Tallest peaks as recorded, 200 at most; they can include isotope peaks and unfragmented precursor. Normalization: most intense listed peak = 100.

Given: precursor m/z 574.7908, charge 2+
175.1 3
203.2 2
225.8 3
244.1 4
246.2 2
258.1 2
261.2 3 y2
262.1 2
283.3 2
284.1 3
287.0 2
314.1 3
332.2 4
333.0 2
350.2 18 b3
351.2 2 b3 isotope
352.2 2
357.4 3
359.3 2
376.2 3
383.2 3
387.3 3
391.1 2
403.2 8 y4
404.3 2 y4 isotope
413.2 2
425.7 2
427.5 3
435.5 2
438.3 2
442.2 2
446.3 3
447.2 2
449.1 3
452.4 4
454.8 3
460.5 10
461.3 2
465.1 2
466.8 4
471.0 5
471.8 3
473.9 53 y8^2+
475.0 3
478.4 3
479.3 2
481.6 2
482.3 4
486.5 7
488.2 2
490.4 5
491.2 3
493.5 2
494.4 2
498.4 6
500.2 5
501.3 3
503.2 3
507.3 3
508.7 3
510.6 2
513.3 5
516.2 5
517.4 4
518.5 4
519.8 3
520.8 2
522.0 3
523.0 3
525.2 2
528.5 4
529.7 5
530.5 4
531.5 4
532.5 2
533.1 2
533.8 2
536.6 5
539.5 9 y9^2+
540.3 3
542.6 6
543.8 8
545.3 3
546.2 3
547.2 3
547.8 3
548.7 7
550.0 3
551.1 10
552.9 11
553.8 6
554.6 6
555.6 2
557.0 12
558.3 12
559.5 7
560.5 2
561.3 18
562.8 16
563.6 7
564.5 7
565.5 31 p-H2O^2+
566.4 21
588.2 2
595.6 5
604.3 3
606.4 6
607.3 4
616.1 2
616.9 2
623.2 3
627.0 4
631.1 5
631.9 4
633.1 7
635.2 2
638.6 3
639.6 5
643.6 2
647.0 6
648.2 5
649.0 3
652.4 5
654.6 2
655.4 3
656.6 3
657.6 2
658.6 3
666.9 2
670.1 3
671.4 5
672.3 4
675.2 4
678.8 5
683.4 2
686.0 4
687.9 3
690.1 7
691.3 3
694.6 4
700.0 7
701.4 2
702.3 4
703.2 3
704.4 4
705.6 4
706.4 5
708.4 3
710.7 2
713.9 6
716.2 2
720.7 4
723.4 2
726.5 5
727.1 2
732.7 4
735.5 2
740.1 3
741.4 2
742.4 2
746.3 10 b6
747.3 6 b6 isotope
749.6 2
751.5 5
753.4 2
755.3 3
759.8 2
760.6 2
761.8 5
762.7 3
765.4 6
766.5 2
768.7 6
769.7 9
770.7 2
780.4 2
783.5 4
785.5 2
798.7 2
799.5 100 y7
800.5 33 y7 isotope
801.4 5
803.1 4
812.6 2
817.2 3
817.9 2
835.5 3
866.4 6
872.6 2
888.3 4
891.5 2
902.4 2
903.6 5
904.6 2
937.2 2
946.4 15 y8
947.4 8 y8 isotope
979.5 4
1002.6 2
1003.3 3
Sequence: AMM[Oxidation]PWIAANK (confident, 99%)
Mods: oxidation on M3; Elemental formula: C51H81N13O13S2; Error: +13.2 ppm; Cleavages seen: 5 of 9; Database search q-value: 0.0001; Observed mass: 1147.567 Da

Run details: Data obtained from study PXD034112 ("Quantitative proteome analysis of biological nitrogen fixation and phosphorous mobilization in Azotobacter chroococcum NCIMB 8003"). Conditions of this sample: organism: Azotobacter chroococcum; strain: NCIMB 8003; material: cells. Protease for the digest: trypsin. Fragmentation: CID; instrument: Orbitrap Fusion. Fragments were measured at unit resolution, so match them within 0.5 m/z.